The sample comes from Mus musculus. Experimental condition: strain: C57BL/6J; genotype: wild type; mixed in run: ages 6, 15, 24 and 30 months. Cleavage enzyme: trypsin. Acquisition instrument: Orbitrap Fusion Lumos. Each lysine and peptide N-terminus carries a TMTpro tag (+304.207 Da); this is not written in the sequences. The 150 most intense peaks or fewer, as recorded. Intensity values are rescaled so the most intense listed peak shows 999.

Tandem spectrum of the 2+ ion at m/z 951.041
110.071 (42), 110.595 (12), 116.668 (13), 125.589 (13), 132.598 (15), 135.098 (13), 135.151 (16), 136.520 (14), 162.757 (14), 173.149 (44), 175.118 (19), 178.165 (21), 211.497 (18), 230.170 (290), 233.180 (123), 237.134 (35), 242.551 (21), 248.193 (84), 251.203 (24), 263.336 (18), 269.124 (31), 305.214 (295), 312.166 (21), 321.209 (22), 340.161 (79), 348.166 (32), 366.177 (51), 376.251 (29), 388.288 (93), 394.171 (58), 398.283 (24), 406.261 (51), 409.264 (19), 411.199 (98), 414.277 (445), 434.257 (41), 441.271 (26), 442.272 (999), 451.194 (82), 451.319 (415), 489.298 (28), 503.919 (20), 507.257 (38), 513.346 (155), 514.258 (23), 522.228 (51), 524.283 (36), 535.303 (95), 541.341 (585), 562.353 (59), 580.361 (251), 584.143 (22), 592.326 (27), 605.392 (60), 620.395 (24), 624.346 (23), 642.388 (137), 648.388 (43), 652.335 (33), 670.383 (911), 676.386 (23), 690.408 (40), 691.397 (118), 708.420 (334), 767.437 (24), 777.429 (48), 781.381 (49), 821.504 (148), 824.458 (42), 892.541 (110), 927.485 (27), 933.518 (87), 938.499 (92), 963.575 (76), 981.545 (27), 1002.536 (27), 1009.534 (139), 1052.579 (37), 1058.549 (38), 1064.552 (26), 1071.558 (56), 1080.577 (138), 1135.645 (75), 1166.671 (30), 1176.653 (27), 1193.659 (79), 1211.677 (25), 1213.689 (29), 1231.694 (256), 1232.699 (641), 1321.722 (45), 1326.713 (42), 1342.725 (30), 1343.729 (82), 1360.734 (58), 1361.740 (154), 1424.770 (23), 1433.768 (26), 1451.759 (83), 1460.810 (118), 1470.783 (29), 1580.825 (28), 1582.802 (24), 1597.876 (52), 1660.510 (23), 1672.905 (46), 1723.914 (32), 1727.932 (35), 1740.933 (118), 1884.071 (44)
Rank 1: HVEPGNAAIQEK
Reliability: very strong
Elemental formula: C71[13C]14H139N19[15N]4O25
Monoisotopic mass: 1900.0664 Da
Explained intensity: 62%
Bonds covered: 11 of 11
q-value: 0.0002
From protein: Hydroxyacylglutathione hydrolase, mitochondrial (Hagh, Q99KB8)
Residues: 234-245
Precursor neutral mass: 1900.067 Da
Order not fixed by the main ion series: none
What each peak is: 442.272 [b1] | 670.383 [b3] | 541.341 [b2] | 414.277 [a1] | 451.319 [y1] | 708.420 [y3] | 305.214 [cleaved tag] | 1231.694 [y9] | 580.361 [y2] | 513.346 [a2] | 821.504 [y4] | 1009.534 [b7] | 1080.577 [b8] | 642.388 [a3] | 691.397 [y3-NH3] | 892.541 [y5] | 411.199 [internal-PGNAA] | 938.499 [b6] | 1193.659 [b9] | 340.161 [internal-PGNA] | 963.575 [y6] | 562.353 [y2-H2O] | 1360.734 [y10] | 1321.722 [b10] | 110.071 [Imm-H] | 824.458 [b5] | 690.408 [y3-H2O] | 1052.579 [a8] | 524.283 [internal-PGNAAI] | 269.124 [internal-PGN] | 1342.725 [y10-H2O] | 1213.689 [y9-H2O] | 981.545 [a7] | 767.437 [b4] | 135.151 [tag reporter]